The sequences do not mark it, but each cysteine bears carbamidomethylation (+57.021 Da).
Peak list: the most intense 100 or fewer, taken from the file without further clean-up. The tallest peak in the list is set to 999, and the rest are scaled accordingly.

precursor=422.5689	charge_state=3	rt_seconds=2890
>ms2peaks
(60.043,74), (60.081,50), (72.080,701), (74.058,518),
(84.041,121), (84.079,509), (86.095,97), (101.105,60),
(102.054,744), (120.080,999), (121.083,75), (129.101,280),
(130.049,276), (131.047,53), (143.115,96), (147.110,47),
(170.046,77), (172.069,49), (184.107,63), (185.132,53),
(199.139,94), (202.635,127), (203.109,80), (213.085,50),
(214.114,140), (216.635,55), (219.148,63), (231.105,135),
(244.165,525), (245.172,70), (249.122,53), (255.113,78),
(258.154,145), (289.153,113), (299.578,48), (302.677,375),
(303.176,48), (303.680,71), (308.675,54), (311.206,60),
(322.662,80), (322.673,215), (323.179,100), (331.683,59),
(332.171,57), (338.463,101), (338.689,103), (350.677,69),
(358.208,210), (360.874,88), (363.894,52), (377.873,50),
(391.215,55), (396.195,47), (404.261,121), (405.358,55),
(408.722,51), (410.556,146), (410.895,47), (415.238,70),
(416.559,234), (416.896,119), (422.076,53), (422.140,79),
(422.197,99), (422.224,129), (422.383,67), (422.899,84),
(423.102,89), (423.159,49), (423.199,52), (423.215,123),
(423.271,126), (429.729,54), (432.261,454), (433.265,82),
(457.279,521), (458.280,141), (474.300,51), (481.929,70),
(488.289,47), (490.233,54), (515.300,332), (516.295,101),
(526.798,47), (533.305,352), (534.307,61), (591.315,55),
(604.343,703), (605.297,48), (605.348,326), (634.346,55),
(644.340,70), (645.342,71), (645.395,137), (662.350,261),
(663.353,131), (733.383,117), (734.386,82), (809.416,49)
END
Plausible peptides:
#1 KFGVTEFVNPK [0.99]
Chemical formula: C60H92N14O16
Calculated mass: 1264.6816 Da
Mass error: +2.6 ppm
Matched intensity: 62%
Bond coverage: 7 of 10
Residues whose order the peaks leave open: K1-V4
Fragment ions: 72.080 is Imm-V | 74.058 is y(1)^2+ | 102.054 is Imm-E | 120.080 is Imm-F | 121.083 is Imm-F isotope | 129.101 is y(1)-H2O | 147.110 is y(1) | 216.635 is b(4)^2+ | 244.165 is y(2) | 258.154 is b(5)-H2O^2+ | 302.677 is y(5)^2+ | 303.176 is y(5)^2+ isotope | 322.673 is b(6)-H2O^2+ | 331.683 is b(6)^2+ | 358.208 is y(3) | 404.261 is a(4) | 408.722 is y(7)-H2O^2+ | 415.238 is b(4)-NH3 | 416.559 is precursor-H2O^3+ | 416.896 is precursor-H2O^3+ isotope | 432.261 is b(4) | 433.265 is b(4) isotope | 457.279 is y(4) | 458.280 is y(4) isotope | 515.300 is b(5)-H2O | 533.305 is b(5) | 534.307 is b(5) isotope | 604.343 is y(5) | 605.348 is y(5) isotope | 644.340 is b(6)-H2O | 662.350 is b(6) | 663.353 is b(6) isotope | 733.383 is y(6) | 734.386 is y(6) isotope | 809.416 is b(7)

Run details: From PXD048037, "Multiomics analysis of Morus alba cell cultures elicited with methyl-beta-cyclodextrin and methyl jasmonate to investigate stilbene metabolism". The analysed material came from Morus alba. Lyophilized cells washed, phenol protein extraction, methanol/ammonium acetate precipitation, trypsin digestion, C18 cleanup; Agilent 1290 UHPLC with AdvanceBio Peptide mapping column, 3-40% ACN gradient, 6550 iFunnel Q-TOF, Auto MS/MS top 20, label-free. Peptides were generated by digestion with trypsin. Spectra from 6550 iFunnel Q-TOF LC/MS, fragmentation method CID.